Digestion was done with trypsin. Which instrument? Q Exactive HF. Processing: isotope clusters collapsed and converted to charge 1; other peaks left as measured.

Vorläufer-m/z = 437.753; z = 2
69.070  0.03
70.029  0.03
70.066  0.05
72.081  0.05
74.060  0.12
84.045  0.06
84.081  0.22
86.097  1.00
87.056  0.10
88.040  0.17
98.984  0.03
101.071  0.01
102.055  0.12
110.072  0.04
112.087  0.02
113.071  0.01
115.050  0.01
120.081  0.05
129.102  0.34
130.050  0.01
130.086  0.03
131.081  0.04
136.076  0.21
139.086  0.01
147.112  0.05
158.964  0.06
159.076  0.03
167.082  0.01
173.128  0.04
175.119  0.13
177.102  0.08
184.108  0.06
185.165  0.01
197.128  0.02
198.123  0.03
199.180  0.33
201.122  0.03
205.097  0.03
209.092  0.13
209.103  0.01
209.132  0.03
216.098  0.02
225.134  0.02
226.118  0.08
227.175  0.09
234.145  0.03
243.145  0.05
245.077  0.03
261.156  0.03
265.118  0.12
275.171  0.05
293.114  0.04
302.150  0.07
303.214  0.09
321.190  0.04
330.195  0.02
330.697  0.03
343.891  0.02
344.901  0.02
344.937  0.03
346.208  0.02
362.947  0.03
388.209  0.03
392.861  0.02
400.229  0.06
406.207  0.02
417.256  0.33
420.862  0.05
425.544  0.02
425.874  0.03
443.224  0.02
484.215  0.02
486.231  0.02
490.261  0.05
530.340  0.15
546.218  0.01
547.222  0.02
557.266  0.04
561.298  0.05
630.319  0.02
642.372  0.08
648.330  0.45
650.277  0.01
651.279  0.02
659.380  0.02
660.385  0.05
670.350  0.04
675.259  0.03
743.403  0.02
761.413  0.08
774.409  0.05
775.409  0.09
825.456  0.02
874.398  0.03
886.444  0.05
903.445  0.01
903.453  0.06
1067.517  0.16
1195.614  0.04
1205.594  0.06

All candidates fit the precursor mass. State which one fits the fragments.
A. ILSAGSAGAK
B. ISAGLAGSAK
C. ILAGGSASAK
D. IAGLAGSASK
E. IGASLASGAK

Answer A: ILSAGSAGAK. Matches (b and y ions) = 8 for A, 3 for B, 4 for C, 3 for D and 3 for E.

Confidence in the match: 99%
Annotated peaks: Imm-K-17 84.081, Imm-L/I 86.097, y1-18 129.102, y1-17 130.086, y1 147.112, a2 199.180, y2-17 201.122, int(SAG) 216.098, b2 227.175, y3 275.171, y4 346.208, y6 490.261, y7 561.298, y8-18 630.319, y8 648.330, y9-18 743.403, y9 761.413